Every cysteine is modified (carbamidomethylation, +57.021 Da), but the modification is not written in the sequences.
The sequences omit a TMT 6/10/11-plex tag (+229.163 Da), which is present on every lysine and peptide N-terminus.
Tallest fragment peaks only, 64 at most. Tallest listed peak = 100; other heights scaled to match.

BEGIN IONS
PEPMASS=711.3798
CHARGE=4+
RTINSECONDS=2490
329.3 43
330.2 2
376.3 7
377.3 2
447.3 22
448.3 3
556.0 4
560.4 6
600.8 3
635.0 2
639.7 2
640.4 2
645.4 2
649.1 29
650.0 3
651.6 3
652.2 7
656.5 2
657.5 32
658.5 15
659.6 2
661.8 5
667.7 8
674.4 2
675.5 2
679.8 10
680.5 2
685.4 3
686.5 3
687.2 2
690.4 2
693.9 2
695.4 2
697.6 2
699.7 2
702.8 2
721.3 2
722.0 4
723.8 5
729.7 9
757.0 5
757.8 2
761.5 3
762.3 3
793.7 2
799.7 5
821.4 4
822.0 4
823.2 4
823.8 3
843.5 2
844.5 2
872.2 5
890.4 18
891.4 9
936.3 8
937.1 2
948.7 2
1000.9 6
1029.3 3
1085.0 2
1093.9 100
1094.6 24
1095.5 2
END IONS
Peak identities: y4^2 = 329.3, y1 = 376.3, y1+i = 377.3, y2 = 447.3, y2+i = 448.3, y3 = 560.4, y4-NH3 = 640.4, y4 = 657.5, y4+i = 658.5, b4 = 674.4, b10^2 = 757.0, b11^2 = 821.4, y6 = 843.5, b6 = 890.4, b6+i = 891.4, b16^2 = 1093.9
Match: EEEGSEPPKAETQEGEPIAK
ID confidence: high, 99%
Error: +1.7 ppm; Protein match: Peptidyl-prolyl cis-trans isomerase E (PPIE, Q9UNP9); Protein's organism: Homo sapiens; Residues whose order the peaks leave open: E1-G4, S5-E6, P7-A10, T12-E14, G15-E16

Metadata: The sample was taken from Homo sapiens. Enzymatic digestion was performed using trypsin. Spectra were acquired by CID fragmentation; the instrument was Orbitrap Fusion Lumos. Fragment masses are of low resolution, good to about 0.5 m/z.